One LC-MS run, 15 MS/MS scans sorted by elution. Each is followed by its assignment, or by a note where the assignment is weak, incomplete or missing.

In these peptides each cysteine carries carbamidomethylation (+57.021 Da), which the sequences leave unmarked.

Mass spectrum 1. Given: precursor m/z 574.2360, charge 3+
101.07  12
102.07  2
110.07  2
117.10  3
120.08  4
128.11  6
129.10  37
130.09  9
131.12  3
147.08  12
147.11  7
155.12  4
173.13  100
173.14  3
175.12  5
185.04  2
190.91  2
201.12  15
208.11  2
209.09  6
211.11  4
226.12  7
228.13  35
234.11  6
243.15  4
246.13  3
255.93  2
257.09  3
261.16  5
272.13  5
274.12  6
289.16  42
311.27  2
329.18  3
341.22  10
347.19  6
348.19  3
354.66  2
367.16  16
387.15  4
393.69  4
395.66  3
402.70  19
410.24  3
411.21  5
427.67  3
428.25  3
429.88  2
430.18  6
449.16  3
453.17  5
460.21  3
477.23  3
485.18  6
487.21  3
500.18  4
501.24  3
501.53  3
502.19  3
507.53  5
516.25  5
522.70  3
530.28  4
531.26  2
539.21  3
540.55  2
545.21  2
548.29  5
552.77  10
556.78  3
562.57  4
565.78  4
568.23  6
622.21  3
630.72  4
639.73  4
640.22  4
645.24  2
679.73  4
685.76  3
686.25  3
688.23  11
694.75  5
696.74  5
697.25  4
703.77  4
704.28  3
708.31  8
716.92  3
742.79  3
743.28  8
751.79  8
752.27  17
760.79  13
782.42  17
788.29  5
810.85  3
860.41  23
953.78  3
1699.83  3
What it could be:
1. TVNKEDEDFQESNK + a calcium ion in place of two protons (+37.947 Da) (site open) | 90%
Peak identities:
* 173.13 = a2
* 129.10 = y1-H2O
* 752.27 = y12-NH3++
* 201.12 = b2
* 760.79 = y12++
* 101.07 = immonium Q
* 130.09 = y1-NH3
* 751.79 = y12-H2O++
* 147.11 = y1
* 568.23 = precursor-H2O+++
* 485.18 = b8++
* 694.75 = y11-H2O++
* 507.53 = y12+++
* 261.16 = y2
* 453.17 = y7++
* 243.15 = y2-H2O
* 120.08 = immonium F
* 703.77 = y11++
* 639.73 = y10++
* 630.72 = y10-H2O++
* 348.19 = y3
* 460.21 = y4-NH3
* 477.23 = y4
* 487.21 = NKED internal
* 540.55 = y13+++

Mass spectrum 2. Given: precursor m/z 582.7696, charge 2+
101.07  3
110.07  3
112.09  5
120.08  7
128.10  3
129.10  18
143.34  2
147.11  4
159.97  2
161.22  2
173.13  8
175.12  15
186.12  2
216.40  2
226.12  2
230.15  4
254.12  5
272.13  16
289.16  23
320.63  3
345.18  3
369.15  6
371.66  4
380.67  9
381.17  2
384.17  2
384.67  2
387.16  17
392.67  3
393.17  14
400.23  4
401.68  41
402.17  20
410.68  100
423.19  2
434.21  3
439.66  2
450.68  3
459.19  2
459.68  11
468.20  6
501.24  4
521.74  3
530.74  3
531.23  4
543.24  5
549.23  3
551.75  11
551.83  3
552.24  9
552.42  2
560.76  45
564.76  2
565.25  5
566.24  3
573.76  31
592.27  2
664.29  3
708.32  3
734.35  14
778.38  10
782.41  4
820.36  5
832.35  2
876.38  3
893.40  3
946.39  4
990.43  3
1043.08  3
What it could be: unidentified

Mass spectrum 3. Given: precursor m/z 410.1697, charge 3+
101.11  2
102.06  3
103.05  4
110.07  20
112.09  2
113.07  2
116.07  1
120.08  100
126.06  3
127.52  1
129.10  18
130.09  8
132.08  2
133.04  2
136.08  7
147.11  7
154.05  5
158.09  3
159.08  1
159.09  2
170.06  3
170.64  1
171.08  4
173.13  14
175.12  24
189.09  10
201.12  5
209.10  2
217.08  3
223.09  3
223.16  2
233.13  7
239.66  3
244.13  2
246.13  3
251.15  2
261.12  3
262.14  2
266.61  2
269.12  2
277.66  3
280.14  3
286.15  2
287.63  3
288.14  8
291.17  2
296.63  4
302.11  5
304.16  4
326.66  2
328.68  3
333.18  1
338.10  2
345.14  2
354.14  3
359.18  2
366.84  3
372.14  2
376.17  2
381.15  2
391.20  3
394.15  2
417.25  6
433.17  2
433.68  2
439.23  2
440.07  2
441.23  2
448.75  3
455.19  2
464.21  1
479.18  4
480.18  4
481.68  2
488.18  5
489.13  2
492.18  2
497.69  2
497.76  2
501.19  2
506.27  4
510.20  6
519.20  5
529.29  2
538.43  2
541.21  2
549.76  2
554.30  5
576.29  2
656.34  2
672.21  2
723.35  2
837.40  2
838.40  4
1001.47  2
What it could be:
1. FGDTTDHIER, carrying a potassium ion in place of a proton (+37.956 Da) at an undetermined site | 90%
Peak identities:
* 120.08 = immonium F
* 175.12 = y1
* 110.07 = immonium H
* 189.09 = DT-CO internal
* 417.25 = y3
* 302.11 = b3-H2O
* 554.30 = y4
* 304.16 = y2
* 277.66 = y4++
* 354.14 = y5++
* 217.08 = DT internal
* 102.06 = immonium E
* 158.09 = y1-NH3
* 286.15 = y2-H2O
* 345.14 = y5-H2O++
* 251.15 = HI internal
* 112.09 = immonium R-NH3
* 223.16 = HI-CO internal
* 541.21 = y9++
* 455.19 = y7++

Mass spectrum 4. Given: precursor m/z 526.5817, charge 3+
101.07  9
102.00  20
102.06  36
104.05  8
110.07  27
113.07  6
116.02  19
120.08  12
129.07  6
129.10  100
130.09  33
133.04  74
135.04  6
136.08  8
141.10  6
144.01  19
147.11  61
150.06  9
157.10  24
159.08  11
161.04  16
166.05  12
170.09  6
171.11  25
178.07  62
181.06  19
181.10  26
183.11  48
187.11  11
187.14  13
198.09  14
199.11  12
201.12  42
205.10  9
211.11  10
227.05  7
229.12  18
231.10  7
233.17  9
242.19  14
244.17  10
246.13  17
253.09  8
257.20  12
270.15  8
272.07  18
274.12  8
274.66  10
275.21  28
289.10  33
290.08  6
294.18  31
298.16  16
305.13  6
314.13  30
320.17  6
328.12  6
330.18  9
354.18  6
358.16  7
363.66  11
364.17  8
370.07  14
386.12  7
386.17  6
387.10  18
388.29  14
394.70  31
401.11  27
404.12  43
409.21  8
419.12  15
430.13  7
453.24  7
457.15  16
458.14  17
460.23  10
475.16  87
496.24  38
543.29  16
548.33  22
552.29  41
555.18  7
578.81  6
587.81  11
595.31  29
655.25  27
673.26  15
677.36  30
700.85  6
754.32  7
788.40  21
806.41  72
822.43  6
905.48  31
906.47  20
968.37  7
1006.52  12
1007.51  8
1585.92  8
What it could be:
1. CQDAPTVEECIKK | 99%
Peak identities:
* 129.10 = y1-H2O
* 475.16 = b4
* 133.04 = a1
* 806.41 = y6
* 147.11 = y1
* 183.11 = TV-H2O internal
* 404.12 = b3
* 201.12 = TV internal
* 552.29 = y9++
* 102.06 = immonium E
* 289.10 = b2
* 130.09 = y1-NH3
* 905.48 = y7
* 394.70 = y6-H2O++
* 677.36 = y5
* 275.21 = y2
* 401.11 = EEC-H2O internal
* 655.25 = b6-H2O
* 181.10 = PT-H2O internal
* 171.11 = PT-CO internal
* 548.33 = y4
* 788.40 = y6-H2O
* 272.07 = b2-NH3
* 229.12 = VE internal
* 387.10 = b3-NH3
* 458.14 = b4-NH3
* 246.13 = CI-CO internal
* 457.15 = b4-H2O
* 543.29 = y9-H2O++
* 419.12 = EEC internal
* 673.26 = b6
* 388.29 = y3
* 242.19 = IK internal
* 199.11 = PT internal
* 1006.52 = y8
* 257.20 = y2-H2O
* 587.81 = y10++
* 274.66 = y4++
* 211.11 = VE-H2O internal
* 101.07 = immonium Q
* 330.18 = y5-H2O++
* 274.12 = CI internal
* 270.15 = APT internal
* 386.12 = b3-H2O
* 358.16 = VEE internal
* 453.24 = y7++
* 555.18 = b5-NH3
* 754.32 = b7-H2O
* 290.08 = EC internal
* 700.85 = y12-NH3++
* 578.81 = y10-H2O++

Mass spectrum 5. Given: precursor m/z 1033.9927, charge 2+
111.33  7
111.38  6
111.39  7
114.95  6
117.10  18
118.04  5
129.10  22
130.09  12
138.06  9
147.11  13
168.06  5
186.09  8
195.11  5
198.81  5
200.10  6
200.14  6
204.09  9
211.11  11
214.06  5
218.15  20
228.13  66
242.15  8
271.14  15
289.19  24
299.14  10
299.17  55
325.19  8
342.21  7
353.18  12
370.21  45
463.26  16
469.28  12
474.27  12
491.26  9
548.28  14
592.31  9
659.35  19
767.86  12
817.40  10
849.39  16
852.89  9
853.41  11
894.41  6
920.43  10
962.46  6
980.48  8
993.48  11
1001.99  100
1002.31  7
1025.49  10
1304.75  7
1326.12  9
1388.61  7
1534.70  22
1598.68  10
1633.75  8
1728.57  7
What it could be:
1. VQAAVGPM(+15.99)TESLGEGQGQAAK plus a sodium ion in place of a proton (+21.982 Da), site not determined | 85%
Peak identities:
* 1001.99 = precursor-CH4SO++
* 228.13 = b2
* 299.17 = b3
* 370.21 = b4
* 289.19 = y3
* 1534.70 = y16-CH4SO
* 129.10 = y1-H2O
* 218.15 = y2
* 659.35 = y7
* 849.39 = y17++
* 271.14 = QAA internal
* 147.11 = y1
* 474.27 = y5
* 469.28 = b5
* 130.09 = y1-NH3
* 353.18 = b4-NH3
* 211.11 = b2-NH3
* 1025.49 = precursor-NH3++
* 817.40 = y17-CH4SO++
* 920.43 = y19++
* 242.15 = AAV internal
* 186.09 = GQ internal
* 980.48 = y10
* 325.19 = AVGP internal
* 342.21 = a4
* 962.46 = y10-H2O
* 200.10 = QA internal
* 200.14 = a2

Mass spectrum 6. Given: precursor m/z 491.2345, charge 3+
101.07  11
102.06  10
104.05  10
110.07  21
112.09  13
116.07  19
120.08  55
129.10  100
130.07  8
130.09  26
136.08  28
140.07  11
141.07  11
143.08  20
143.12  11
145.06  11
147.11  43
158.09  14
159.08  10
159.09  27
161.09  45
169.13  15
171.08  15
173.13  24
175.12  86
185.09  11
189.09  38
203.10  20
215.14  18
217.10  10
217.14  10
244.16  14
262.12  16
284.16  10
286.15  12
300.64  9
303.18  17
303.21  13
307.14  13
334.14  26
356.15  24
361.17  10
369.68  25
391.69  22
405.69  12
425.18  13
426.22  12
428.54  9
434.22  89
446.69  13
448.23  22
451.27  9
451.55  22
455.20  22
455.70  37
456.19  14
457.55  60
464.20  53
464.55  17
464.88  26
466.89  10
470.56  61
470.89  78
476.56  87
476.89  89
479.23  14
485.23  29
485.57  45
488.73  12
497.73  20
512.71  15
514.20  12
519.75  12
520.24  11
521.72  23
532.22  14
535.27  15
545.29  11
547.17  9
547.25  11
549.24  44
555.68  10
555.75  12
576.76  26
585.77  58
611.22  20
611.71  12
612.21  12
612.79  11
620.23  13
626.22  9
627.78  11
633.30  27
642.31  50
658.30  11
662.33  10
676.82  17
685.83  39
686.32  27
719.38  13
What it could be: no confident match

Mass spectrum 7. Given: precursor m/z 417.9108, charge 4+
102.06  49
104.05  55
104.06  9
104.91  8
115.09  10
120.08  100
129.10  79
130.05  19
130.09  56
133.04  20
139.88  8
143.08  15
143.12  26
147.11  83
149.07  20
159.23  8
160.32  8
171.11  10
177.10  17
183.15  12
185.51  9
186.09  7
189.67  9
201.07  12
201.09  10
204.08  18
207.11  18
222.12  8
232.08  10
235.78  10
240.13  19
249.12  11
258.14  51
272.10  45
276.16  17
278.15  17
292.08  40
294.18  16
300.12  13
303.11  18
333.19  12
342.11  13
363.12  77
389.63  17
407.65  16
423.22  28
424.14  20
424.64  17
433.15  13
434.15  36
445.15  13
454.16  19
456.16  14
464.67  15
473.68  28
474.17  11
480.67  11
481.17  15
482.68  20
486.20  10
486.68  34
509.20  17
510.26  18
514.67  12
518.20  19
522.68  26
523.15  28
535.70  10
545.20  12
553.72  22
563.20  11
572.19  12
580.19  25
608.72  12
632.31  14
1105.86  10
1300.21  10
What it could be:
1. MCAAEAAVSDDSFEK plus a calcium ion in place of two protons (+37.947 Da), site not determined | 90%
Peak identities:
* 120.08 = immonium F
* 147.11 = y1
* 129.10 = y1-H2O
* 363.12 = b3
* 130.09 = y1-NH3
* 104.05 = immonium M
* 258.14 = y2-H2O
* 102.06 = immonium E
* 292.08 = b2
* 434.15 = b4
* 473.68 = y8-H2O++
* 423.22 = y3
* 143.12 = AV-CO internal
* 553.72 = y10++
* 482.68 = y8++
* 133.04 = immonium C(cam)
* 424.14 = y7-H2O++
* 518.20 = y9++
* 510.26 = y4
* 204.08 = CA-CO internal
* 303.11 = CAA internal
* 424.64 = y7-NH3++
* 389.63 = y6++
* 509.20 = y9-H2O++
* 276.16 = y2
* 143.08 = AA internal
* 433.15 = y7++
* 474.17 = y8-NH3++
* 563.20 = b5
* 201.09 = AE internal
* 115.09 = AA-CO internal
* 232.08 = CA internal
* 171.11 = AV internal

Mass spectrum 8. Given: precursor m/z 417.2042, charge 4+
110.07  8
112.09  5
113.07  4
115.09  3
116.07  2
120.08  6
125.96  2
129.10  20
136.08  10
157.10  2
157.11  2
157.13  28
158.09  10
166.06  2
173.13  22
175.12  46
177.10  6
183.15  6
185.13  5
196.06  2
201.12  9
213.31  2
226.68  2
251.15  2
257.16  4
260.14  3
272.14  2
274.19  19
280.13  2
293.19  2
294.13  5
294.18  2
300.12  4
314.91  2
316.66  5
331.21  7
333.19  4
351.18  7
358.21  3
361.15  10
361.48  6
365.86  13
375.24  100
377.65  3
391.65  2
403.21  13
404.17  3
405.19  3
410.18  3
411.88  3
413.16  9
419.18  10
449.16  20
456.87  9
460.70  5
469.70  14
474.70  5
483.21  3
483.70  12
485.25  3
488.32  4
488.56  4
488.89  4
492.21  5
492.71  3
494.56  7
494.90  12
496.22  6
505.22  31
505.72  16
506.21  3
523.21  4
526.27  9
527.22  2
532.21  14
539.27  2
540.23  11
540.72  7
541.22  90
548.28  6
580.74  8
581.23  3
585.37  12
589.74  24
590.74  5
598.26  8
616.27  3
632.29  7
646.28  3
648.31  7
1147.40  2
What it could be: unknown

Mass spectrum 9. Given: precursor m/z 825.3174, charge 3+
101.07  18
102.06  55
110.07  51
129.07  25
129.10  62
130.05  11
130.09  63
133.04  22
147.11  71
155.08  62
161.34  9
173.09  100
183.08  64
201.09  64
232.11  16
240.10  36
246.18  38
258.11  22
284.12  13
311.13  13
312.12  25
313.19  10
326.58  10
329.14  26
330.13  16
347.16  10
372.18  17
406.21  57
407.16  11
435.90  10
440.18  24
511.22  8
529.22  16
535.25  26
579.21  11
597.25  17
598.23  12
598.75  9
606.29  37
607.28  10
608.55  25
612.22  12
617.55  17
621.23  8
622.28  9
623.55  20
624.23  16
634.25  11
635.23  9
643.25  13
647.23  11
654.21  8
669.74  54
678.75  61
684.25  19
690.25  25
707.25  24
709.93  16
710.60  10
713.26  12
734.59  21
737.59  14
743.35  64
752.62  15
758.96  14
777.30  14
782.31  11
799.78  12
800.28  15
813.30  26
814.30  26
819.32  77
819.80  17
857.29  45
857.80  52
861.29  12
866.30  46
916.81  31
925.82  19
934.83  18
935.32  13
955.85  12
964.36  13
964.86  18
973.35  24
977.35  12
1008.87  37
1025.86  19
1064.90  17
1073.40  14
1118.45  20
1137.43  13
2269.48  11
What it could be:
1. EAEQALLQCCDMEDHAECVK with a calcium ion in place of two protons (+37.947 Da); the site is not settled | 90%
Peak identities:
* 173.09 = a2
* 819.32 = precursor-H2O+++
* 147.11 = y1
* 183.08 = b2-H2O
* 201.09 = b2
* 743.35 = y6
* 130.09 = y1-NH3
* 129.10 = y1-H2O
* 406.21 = y3
* 102.06 = a1
* 110.07 = immonium H
* 246.18 = y2
* 606.29 = y5
* 1008.87 = y16++
* 240.10 = EQ-H2O internal
* 916.81 = y14++
* 329.14 = AEQ internal
* 535.25 = y4
* 312.12 = b3-H2O
* 973.35 = y15++
* 440.18 = b4-H2O
* 258.11 = EQ internal
* 133.04 = immonium C(cam)
* 1118.45 = y9
* 925.82 = b15-H2O++
* 1025.86 = b17-H2O++
* 101.07 = immonium Q
* 934.83 = b15++
* 964.86 = y15-NH3++
* 372.18 = y6++
* 330.13 = b3
* 529.22 = b5
* 1137.43 = y18++
* 964.36 = y15-H2O++
* 311.13 = AEQ-H2O internal
* 782.31 = y19+++
* 313.19 = QAL internal
* 511.22 = b5-H2O

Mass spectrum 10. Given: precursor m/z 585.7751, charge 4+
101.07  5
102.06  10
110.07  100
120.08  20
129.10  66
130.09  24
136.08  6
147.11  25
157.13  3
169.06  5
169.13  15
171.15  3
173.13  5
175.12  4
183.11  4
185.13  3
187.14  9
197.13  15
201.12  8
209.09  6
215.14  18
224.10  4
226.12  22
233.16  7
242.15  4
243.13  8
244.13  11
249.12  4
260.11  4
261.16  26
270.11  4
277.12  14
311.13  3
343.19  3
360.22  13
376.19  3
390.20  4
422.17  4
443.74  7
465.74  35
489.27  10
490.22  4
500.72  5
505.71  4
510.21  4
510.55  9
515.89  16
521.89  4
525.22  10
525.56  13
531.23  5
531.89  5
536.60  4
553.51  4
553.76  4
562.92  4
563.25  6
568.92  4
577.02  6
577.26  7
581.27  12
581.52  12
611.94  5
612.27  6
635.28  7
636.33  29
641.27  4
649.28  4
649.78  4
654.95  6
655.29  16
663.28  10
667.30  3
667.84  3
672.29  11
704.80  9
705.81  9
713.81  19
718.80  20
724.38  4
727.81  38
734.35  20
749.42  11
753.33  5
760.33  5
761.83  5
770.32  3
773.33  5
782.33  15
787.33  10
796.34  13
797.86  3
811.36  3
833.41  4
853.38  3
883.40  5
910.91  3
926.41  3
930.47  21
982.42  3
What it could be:
1. EGTSTVTVQSPSGGQHLFEVNK with a calcium ion in place of two protons (+37.947 Da); the site is not settled | 40%
Peak identities:
* 110.07 = immonium H
* 129.10 = y1-H2O
* 636.33 = y5
* 261.16 = y2
* 147.11 = y1
* 130.09 = y1-NH3
* 120.08 = immonium F
* 360.22 = y3
* 796.34 = b16++
* 581.52 = precursor-NH3++++
* 581.27 = precursor-H2O++++
* 244.13 = y2-NH3
* 749.42 = y6
* 787.33 = b16-H2O++
* 102.06 = immonium E
* 489.27 = y4
* 443.74 = y7++
* 101.07 = immonium Q
* 390.20 = LFE internal
* 926.41 = b18++
* 376.19 = FEV internal
* 982.42 = b19-NH3++
* 343.19 = y3-NH3

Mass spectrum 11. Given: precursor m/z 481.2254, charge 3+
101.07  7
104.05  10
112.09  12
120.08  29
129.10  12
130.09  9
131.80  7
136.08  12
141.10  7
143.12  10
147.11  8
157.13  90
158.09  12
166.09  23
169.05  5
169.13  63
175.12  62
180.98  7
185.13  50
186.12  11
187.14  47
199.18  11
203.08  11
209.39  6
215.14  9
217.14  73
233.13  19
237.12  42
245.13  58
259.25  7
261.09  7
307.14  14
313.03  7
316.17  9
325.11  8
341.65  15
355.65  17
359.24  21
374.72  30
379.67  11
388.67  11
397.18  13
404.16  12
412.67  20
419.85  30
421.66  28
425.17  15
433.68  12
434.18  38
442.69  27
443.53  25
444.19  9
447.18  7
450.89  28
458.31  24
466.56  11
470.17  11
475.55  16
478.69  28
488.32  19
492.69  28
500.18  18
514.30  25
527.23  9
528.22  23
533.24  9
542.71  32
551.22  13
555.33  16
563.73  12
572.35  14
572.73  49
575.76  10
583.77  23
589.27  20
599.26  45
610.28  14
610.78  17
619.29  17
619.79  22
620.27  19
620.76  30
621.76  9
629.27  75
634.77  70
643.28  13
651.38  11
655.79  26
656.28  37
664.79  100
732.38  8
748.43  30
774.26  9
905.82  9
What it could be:
1. LAIMENCNVLAR plus a calcium ion in place of two protons (+37.947 Da), site not determined | 90%
Peak identities:
* 664.79 = y11++
* 157.13 = a2
* 629.27 = y10++
* 175.12 = y1
* 185.13 = b2
* 572.73 = y9++
* 656.28 = y11-NH3++
* 419.85 = y10+++
* 620.76 = y10-NH3++
* 655.79 = y11-H2O++
* 443.53 = y11+++
* 458.31 = y4
* 359.24 = y3
* 620.27 = y10-H2O++
* 475.55 = precursor-NH3+++
* 555.33 = y5-NH3
* 572.35 = y5
* 158.09 = y1-NH3
* 563.73 = y9-H2O++
* 112.09 = immonium R-NH3
* 104.05 = immonium M
* 316.17 = AIM internal
* 732.38 = y6

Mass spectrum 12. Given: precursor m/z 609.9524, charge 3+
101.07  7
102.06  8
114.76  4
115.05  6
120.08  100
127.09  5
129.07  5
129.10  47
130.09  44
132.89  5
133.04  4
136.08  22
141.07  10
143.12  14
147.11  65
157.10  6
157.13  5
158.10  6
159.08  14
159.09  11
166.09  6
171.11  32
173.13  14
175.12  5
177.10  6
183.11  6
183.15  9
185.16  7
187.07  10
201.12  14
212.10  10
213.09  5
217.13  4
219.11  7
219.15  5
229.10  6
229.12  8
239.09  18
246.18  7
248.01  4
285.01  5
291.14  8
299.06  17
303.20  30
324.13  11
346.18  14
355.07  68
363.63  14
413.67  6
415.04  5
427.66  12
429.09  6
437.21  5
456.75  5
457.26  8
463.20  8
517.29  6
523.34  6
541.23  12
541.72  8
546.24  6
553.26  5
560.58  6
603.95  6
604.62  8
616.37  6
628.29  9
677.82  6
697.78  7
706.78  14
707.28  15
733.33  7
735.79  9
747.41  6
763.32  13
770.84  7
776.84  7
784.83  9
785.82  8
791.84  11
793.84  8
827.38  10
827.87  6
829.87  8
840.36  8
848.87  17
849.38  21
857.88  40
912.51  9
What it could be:
1. LGSSEVDQVQMVVDGVK with a calcium ion in place of two protons (+37.947 Da) (unlocalised) | 90%
Peak identities:
* 147.11 = y1
* 129.10 = y1-H2O
* 130.09 = y1-NH3
* 857.88 = y16++
* 171.11 = b2
* 303.20 = y3
* 849.38 = y16-NH3++
* 848.87 = y16-H2O++
* 143.12 = a2
* 628.29 = y11++
* 102.06 = immonium E
* 101.07 = immonium Q
* 246.18 = y2
* 733.33 = y13-H2O++
* 677.82 = y12++
* 517.29 = y5
* 603.95 = precursor-H2O+++
* 747.41 = y7

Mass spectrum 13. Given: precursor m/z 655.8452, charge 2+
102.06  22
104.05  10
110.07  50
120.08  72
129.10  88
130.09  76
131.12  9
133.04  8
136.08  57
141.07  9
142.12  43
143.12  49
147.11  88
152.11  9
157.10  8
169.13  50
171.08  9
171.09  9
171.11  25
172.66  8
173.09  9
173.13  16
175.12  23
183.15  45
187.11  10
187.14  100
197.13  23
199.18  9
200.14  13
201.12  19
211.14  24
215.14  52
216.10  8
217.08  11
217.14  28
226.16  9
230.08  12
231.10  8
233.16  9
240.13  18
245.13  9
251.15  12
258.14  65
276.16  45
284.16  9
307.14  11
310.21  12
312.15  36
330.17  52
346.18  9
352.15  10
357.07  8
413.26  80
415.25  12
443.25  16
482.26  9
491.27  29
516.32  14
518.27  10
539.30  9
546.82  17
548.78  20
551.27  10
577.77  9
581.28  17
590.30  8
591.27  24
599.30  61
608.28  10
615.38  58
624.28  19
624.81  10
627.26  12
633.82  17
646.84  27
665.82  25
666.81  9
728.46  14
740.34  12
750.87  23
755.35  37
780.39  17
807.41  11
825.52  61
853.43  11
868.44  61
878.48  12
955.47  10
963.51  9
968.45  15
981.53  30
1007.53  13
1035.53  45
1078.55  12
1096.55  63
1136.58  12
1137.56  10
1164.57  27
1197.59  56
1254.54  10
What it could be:
1. ITDLLSQLEEK, carrying a sodium ion in place of a proton (+21.982 Da) at an undetermined site | 90%
Peak identities:
* 187.14 = a2
* 147.11 = y1
* 129.10 = y1-H2O
* 130.09 = y1-NH3
* 258.14 = y2-H2O
* 1096.55 = y9
* 599.30 = y10++
* 868.44 = y7
* 1197.59 = y10
* 215.14 = b2
* 330.17 = b3
* 276.16 = y2
* 1035.53 = b9
* 755.35 = y6
* 312.15 = b3-H2O
* 981.53 = y8
* 491.27 = y8++
* 1164.57 = b10
* 646.84 = precursor-H2O++
* 197.13 = b2-H2O
* 102.06 = immonium E
* 548.78 = y9++
* 201.12 = LS internal
* 173.13 = LS-CO internal
* 443.25 = b4
* 1078.55 = y9-H2O
* 415.25 = a4
* 1136.58 = a10
* 217.08 = TD internal
* 482.26 = y8-H2O++
* 963.51 = y8-H2O
* 590.30 = y10-H2O++
* 216.10 = SQ internal

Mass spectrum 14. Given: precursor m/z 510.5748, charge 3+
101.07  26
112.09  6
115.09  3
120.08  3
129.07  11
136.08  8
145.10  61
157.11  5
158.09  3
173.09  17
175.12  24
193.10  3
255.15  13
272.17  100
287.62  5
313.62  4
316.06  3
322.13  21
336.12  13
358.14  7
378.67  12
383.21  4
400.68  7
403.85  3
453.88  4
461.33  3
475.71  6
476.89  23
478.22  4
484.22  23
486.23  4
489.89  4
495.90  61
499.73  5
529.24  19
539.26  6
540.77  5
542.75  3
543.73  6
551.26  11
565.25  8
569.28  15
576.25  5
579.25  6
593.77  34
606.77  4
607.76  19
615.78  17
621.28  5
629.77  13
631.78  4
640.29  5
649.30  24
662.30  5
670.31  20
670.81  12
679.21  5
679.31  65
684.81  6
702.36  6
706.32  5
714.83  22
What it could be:
1. TAGYGINILGMEPR plus a calcium ion in place of two protons (+37.947 Da), site not determined | 90%
Peak identities:
* 272.17 = y2
* 679.31 = y12++
* 145.10 = a2
* 101.07 = AG-CO internal
* 175.12 = y1
* 476.89 = y13+++
* 484.22 = y8++
* 714.83 = y13++
* 670.31 = y12-H2O++
* 173.09 = b2
* 569.28 = y10++
* 255.15 = y2-NH3
* 670.81 = y12-NH3++
* 129.07 = AG internal
* 136.08 = immonium Y
* 475.71 = y8-NH3++
* 112.09 = immonium R-NH3
* 157.11 = y1-H2O
* 706.32 = y13-NH3++
* 540.77 = y9++
* 158.09 = y1-NH3

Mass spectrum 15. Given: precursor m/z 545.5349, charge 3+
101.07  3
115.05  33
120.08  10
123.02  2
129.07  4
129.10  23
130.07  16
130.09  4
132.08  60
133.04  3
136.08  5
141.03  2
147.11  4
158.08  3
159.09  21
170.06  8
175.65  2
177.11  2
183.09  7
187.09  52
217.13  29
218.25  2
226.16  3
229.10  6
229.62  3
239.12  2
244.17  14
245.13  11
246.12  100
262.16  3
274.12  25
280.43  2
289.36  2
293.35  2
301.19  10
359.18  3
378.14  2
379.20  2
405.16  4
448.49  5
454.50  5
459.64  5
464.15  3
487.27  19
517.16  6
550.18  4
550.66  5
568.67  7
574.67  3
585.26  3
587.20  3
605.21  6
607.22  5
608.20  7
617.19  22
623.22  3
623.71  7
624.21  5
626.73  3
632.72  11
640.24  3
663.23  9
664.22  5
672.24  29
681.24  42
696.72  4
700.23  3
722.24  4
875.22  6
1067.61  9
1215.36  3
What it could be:
1. SWPFCSDDDWGPK + a calcium ion in place of two protons (+37.947 Da) (site open) | 90%
Peak identities:
* 246.12 = a2
* 681.24 = y11++
* 672.24 = y11-H2O++
* 217.13 = PF-CO internal
* 274.12 = b2
* 129.10 = y1-H2O
* 159.09 = immonium W
* 487.27 = y4
* 244.17 = y2
* 245.13 = PF internal
* 632.72 = y10++
* 120.08 = immonium F
* 301.19 = y3
* 623.71 = y10-H2O++
* 454.50 = y11+++
* 624.21 = y10-NH3++
* 607.22 = PFCSD internal
* 550.66 = y9-NH3++
* 405.16 = PFC internal
* 722.24 = PFCSDD internal
* 147.11 = y1
* 550.18 = y9-H2O++
* 130.09 = y1-NH3
* 623.22 = y5-NH3
* 226.16 = y2-H2O
* 640.24 = y5
* 133.04 = immonium C(cam)
* 378.14 = y6++

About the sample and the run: The origin of the sample is Salmo salar. The enzyme used for digestion was trypsin. Run on Q Exactive, fragmented with HCD.